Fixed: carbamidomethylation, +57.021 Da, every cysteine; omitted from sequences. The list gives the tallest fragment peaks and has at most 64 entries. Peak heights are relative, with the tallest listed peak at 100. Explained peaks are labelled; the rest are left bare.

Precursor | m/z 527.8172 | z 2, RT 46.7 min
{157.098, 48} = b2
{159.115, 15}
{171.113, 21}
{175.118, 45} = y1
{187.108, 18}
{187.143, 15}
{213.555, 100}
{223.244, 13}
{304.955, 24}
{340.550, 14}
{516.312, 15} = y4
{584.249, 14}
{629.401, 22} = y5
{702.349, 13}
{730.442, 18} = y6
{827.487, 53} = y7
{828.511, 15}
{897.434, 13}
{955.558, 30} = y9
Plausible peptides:
1) VGAPTLEVLR (prob. 99%)
Calculated monoisotopic mass: 1053.6182 Da
Precursor mass error: +1.5 ppm
Explained intensity: 45%
Cleavages seen: 7 of 9
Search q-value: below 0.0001
Taxon: Mycobacterium tuberculosis
Precursor neutral mass: 1053.620 Da

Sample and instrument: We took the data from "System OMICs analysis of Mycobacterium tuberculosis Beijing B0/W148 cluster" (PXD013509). The specimen is from Mycobacterium tuberculosis. Cells grown statically in Middlebrook 7H9 with OADC, bead-beating lysis, SDS/DTT, 1D SDS-PAGE, in-gel trypsin digestion (fractionated or total load), C18 cleanup; nano-LC C18 with Q Exactive HF, data-dependent top-25 HCD. Sample details: material: cells; medium: Middlebrook 7H9 with OADC; extract: whole-cell lysate, in-gel trypsin digest. The peptides come from proteins digested with trypsin.